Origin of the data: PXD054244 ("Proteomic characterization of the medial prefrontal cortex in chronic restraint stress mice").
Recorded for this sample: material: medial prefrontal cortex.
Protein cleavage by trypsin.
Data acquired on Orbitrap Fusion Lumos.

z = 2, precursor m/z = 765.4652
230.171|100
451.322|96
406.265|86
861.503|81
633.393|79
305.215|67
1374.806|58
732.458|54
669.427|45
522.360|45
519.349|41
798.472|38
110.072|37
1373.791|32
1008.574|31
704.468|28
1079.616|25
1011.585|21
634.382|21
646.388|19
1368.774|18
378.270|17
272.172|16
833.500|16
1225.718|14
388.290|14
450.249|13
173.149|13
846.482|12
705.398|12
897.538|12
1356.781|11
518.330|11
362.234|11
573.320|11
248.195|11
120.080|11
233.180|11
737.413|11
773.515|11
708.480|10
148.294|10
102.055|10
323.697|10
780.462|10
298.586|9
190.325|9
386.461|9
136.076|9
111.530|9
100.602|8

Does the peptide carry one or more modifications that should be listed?
Yes, this peptide carries a TMTpro tag on the N-terminus and a TMTpro tag on K8.

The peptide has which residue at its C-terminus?
K, lysine.

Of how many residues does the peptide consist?
Peptide length = 8 residues.

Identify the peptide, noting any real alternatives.
- (+304.21)-TINVEFAK(+304.21) (99%)

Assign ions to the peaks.
451.322,y1
522.360,y2
669.427,y3
798.472,y4
897.538,y5
1011.585,y6
406.265,b1
519.349,b2
633.393,b3
732.458,b4
861.503,b5
1008.574,b6
1079.616,b7
780.462,y4-H2O
378.270,a1
704.468,a4
102.055,immonium E
120.080,immonium F
305.215,whole tag

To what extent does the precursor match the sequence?
The theoretical value, m/z 765.4628, yields a relative error of +3.2 ppm.

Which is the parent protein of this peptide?
RNA-binding protein 10 (Rbm10, Q99KG3), residues 376 to 383.